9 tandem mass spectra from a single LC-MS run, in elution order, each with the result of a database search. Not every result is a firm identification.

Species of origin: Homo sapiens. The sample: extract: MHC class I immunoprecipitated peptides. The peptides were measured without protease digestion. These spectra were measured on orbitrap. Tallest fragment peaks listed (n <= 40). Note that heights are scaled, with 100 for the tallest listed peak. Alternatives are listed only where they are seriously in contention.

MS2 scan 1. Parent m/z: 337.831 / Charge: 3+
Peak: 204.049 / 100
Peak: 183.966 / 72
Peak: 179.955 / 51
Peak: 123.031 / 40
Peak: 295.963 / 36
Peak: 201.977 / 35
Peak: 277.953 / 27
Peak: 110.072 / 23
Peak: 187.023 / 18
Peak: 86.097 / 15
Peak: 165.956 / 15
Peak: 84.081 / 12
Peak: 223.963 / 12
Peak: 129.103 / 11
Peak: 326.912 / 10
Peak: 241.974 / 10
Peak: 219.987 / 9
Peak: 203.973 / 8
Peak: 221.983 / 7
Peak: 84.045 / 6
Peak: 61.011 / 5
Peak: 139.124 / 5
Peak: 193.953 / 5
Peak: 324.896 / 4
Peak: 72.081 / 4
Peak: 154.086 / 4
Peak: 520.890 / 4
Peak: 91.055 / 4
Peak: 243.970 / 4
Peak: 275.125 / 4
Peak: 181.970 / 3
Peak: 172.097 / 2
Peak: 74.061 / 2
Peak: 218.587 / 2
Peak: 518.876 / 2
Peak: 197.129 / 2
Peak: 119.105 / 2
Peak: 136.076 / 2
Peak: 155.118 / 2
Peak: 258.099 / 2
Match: unknown

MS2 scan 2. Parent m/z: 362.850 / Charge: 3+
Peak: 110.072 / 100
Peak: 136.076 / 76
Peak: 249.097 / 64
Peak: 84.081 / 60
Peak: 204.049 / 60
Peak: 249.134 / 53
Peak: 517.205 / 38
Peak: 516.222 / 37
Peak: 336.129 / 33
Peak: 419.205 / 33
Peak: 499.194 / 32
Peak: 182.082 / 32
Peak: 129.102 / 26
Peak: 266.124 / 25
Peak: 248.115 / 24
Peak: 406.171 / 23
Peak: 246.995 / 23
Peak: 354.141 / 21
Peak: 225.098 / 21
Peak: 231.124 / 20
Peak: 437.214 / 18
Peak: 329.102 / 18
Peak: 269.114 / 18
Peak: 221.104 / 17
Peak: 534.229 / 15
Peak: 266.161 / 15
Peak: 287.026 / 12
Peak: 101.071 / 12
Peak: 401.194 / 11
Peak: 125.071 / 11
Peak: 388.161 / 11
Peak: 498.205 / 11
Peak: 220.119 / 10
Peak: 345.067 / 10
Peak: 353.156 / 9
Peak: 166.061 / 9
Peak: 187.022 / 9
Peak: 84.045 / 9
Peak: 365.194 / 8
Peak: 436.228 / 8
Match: KHSTVQHSY
ID confidence: 98%
Other candidates: nothing close
Fragment matches: 84.045 imm Q-NH3; 84.081 imm K-NH3; 101.071 imm Q; 110.072 imm H; 125.071 b2-NH3(2+); 136.076 imm Y; 182.082 y1; 225.098 int HS; 249.134 b2-NH3; 266.124 int QH; 266.161 b2; 269.114 y2; 353.156 int QHS; 365.194 int VQH; 388.161 y3-H2O; 406.171 y3; 436.228 b4-H2O; 437.214 b4-NH3; 516.222 y4-H2O; 517.205 y4-NH3; 534.229 y4

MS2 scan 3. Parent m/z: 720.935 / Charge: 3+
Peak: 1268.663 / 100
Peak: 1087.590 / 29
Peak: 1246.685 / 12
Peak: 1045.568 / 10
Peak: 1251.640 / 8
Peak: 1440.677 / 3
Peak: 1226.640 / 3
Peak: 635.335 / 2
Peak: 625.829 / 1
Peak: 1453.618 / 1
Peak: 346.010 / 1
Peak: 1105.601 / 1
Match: not identified

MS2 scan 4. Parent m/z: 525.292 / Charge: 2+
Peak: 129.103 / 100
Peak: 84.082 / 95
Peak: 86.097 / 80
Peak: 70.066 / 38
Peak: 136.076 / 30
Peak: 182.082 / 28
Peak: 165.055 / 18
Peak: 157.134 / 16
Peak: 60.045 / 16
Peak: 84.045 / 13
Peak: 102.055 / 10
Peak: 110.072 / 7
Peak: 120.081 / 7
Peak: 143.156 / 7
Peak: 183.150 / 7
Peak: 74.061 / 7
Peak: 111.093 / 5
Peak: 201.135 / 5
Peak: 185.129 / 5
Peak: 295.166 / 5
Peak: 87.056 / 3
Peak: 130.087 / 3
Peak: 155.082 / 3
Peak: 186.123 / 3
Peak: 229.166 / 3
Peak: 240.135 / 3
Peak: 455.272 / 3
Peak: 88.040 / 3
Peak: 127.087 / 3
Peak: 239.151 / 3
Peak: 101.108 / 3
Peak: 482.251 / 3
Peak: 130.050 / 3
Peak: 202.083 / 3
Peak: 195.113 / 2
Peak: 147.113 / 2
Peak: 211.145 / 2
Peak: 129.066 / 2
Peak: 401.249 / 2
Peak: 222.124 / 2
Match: no peptide assigned

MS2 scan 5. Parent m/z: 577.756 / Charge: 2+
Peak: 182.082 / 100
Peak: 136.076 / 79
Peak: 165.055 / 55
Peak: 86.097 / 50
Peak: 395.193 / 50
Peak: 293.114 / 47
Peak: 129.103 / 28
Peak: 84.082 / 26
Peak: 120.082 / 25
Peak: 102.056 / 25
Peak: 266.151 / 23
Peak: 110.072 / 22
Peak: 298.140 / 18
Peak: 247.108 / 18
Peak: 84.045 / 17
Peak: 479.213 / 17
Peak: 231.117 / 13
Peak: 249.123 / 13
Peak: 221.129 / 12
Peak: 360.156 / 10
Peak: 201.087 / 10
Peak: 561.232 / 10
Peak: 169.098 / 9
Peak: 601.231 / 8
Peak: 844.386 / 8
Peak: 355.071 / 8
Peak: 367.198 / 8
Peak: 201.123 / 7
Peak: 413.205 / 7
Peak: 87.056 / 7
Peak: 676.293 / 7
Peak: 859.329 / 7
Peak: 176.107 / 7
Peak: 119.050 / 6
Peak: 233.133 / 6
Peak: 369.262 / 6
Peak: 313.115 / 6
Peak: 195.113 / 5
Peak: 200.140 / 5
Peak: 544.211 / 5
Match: FTESNPPAEY
ID confidence: 85%
Other candidates: nothing close
Fragment matches: 84.045 imm E-H2O; 87.056 imm N; 102.056 imm E; 120.082 imm F; 136.076 imm Y; 169.098 int PA; 182.082 y1; 195.113 int PP; 201.087 int AE; 221.129 a2; 249.123 b2; 266.151 int PPA; 293.114 y2-H2O; 298.140 int PAE; 360.156 b3-H2O; 395.193 int PPAE; 479.213 y4; 561.232 b5-H2O; 676.293 b6; 844.386 b8

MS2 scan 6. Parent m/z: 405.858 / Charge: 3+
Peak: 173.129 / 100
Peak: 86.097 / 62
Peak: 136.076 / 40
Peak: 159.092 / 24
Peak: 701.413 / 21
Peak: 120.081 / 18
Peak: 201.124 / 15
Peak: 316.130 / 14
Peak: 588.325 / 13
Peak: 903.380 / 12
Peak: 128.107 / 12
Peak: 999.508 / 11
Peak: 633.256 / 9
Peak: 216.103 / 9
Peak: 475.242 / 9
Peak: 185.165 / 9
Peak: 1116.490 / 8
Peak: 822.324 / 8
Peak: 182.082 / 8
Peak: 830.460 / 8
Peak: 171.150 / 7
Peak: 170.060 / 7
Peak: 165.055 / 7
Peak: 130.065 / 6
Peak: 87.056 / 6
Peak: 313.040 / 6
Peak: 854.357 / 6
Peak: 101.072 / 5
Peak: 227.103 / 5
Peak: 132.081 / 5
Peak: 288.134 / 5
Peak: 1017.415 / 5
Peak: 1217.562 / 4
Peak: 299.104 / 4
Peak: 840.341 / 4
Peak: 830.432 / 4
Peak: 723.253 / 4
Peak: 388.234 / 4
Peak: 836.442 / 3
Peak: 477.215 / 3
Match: unassigned

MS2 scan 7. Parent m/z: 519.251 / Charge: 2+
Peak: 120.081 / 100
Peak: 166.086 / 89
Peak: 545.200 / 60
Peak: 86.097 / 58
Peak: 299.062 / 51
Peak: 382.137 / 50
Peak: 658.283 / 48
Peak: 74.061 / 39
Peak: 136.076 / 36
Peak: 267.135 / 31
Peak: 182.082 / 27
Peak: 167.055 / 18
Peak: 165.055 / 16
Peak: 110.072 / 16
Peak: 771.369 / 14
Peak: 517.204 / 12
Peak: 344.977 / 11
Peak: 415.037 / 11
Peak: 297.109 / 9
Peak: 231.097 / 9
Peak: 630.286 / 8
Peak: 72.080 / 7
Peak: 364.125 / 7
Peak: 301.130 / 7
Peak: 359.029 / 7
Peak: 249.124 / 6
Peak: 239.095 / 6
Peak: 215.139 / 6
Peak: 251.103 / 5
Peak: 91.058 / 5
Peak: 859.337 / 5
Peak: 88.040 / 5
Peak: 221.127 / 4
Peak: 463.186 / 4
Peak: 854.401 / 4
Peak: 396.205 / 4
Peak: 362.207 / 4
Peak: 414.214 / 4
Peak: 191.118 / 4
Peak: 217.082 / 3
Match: DEHYILTF
ID confidence: 95%
Other candidates: nothing close
Fragment matches: 74.061 imm T; 86.097 imm L/I; 88.040 a1; 110.072 imm H; 120.081 imm F; 136.076 imm Y; 166.086 y1; 215.139 int LT; 217.082 a2; 249.124 y2-H2O; 267.135 y2; 301.130 int HY; 362.207 y3-H2O; 364.125 b3-H2O; 382.137 b3; 414.214 int HYI; 517.204 a4; 545.200 b4; 630.286 a5; 658.283 b5; 771.369 b6; 854.401 b7-H2O

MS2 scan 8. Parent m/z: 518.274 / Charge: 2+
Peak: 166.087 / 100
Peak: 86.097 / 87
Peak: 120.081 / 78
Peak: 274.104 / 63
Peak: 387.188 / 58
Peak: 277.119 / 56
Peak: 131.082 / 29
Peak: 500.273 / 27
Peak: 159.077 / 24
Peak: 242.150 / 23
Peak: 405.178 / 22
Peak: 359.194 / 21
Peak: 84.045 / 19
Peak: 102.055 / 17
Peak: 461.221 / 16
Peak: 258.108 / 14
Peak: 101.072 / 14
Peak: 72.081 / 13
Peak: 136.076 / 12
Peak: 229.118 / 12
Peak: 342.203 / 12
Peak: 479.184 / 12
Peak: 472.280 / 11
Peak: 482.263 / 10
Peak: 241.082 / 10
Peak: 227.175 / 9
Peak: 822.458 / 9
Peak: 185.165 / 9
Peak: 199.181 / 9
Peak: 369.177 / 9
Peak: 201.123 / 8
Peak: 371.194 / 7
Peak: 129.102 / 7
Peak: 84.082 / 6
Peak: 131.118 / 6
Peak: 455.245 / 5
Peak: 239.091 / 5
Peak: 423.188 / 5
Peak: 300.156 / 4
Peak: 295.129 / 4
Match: SADLIIQEF
ID confidence: 99%
Other candidates: nothing close
Fragment matches: 84.045 imm E-H2O; 86.097 imm L/I; 101.072 imm Q; 102.055 imm E; 120.081 imm F; 131.082 a2; 159.077 b2; 166.087 y1; 199.181 int LI-CO; 201.123 int DL-CO; 227.175 int LI; 229.118 int DL; 242.150 int IQ; 258.108 int QE; 274.104 b3; 277.119 y2-H2O; 295.129 y2; 300.156 int ADL; 342.203 int DLI; 359.194 a4; 369.177 b4-H2O; 371.194 int IQE; 387.188 b4; 405.178 y3-H2O; 423.188 y3; 472.280 a5; 482.263 b5-H2O; 500.273 b5

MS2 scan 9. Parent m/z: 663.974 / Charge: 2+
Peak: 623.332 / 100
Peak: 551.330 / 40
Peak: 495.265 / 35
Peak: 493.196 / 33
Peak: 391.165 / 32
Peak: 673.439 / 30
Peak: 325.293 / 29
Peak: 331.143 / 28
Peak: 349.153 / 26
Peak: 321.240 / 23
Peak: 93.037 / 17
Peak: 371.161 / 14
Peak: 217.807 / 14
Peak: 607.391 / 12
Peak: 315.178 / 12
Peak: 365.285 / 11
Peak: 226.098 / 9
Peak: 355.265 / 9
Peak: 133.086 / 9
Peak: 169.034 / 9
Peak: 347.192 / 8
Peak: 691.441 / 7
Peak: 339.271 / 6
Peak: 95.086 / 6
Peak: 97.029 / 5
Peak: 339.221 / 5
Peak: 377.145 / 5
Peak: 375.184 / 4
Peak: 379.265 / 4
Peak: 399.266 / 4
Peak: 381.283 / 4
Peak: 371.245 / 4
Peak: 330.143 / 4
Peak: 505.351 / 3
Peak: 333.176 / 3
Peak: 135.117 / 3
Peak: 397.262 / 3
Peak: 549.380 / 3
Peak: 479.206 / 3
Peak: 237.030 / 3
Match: not identified